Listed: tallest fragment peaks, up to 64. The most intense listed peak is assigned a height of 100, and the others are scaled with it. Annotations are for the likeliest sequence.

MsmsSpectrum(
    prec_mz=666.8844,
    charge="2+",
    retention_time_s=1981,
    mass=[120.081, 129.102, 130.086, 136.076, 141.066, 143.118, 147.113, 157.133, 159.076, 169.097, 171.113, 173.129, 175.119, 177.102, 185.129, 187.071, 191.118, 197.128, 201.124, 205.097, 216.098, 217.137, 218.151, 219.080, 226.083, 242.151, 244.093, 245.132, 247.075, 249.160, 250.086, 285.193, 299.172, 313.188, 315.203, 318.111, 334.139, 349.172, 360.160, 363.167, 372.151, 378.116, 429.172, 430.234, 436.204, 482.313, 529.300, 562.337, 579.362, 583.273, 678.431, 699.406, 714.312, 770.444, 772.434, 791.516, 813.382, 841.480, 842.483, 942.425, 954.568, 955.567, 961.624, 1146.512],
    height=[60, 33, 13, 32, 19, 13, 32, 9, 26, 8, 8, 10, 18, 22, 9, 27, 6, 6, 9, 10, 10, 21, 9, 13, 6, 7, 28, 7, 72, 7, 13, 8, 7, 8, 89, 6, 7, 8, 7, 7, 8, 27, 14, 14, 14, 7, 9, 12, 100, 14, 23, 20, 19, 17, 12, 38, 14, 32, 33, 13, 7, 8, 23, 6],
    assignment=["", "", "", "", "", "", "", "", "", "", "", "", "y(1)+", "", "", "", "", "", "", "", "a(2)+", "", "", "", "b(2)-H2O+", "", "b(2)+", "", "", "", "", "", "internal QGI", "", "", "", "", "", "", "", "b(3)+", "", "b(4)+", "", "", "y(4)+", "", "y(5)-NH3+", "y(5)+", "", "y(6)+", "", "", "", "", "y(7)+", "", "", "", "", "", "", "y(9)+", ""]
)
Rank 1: NEQGILVPPPLR [near certain]
Mods: none
Molecular formula: C60H101N17O17
Theoretical neutral mass: 1331.7561 Da
Explained intensity: 25%
Bond coverage: 8 of 11
Order not shown by the fragments: N1-E2, P9-L11

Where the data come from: Peptides were generated by digestion with trypsin. These are HCD spectra acquired on Q Exactive HF.